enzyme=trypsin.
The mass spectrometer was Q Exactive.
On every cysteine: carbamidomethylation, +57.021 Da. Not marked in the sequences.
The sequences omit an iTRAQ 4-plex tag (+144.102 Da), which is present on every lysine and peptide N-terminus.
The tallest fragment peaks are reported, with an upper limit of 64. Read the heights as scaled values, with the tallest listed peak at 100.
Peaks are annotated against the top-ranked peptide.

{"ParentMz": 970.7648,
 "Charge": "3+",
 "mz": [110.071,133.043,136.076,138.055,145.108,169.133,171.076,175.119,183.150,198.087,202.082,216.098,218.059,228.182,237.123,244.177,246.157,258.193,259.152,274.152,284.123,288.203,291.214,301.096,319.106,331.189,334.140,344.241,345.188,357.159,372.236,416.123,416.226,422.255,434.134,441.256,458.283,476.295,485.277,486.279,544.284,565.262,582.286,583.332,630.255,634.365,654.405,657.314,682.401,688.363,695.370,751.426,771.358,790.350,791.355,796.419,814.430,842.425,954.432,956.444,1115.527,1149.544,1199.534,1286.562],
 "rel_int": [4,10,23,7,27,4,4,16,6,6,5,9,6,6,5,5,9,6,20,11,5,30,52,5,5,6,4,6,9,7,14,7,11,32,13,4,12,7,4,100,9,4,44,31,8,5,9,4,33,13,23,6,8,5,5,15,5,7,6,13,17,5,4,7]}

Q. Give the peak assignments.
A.
- 291.214: y1
- 422.255: y2
- 582.286: y3
- 695.370: y4
- 796.419: y5
- 956.444: y6
- 1199.534: y8
- 1286.562: y9
- 259.152: b1
- 372.236: b2
- 486.279: b3
- 583.332: b4
- 682.401: b5
- 842.425: b6
- 1115.527: b9
- 565.262: y3-NH3
- 344.241: a2
- 458.283: a3
- 654.405: a5
- 814.430: a6
- 198.087: int NT-H2O
- 202.082: int SN
- 216.098: int NT
- 218.059: int CG
- 301.096: int CGT-H2O
- 319.106: int CGT
- 357.159: int PVC
- 434.134: int CGTD
- 630.255: int PVCGTD
- 133.043: immonium C(cam)
- 136.076: immonium Y
- 145.108: tag ion

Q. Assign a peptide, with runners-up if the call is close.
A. {"NLNPVCGTDMNTYSNECTLCMK": "confident, 99%"}

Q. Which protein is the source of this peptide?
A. Serine protease inhibitor Kazal-type 2 (Spink2, Q8BMY7), residues 49 to 70.

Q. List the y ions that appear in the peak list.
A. y1, y2, y3, y4, y5, y6, y8 and y9.

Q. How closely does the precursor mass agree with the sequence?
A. The error is -0.1 ppm, given a calculated m/z of 970.7649.

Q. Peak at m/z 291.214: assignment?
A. m/z 291.214 is y1: the last residue (K), charge 1+.